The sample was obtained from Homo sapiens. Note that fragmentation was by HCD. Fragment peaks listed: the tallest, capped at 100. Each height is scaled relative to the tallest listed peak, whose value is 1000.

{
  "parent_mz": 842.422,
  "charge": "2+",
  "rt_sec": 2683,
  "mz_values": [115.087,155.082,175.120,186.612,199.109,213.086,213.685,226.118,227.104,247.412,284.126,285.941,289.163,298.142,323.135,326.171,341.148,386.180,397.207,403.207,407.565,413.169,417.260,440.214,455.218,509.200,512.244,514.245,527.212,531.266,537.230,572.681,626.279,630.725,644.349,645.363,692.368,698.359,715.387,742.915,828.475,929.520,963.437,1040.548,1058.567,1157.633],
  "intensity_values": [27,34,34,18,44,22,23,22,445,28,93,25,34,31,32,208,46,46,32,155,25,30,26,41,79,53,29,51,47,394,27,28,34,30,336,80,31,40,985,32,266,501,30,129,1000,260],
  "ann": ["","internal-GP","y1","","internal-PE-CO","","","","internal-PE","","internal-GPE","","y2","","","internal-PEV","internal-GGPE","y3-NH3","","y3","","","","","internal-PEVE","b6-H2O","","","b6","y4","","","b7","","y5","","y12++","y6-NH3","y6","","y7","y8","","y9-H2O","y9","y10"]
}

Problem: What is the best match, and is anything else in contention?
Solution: ADGGPEVETIALQNNR (99%)

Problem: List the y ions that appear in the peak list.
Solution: y1, y2, y3, y4, y5, y6, y7, y8, y9, y10 and y12.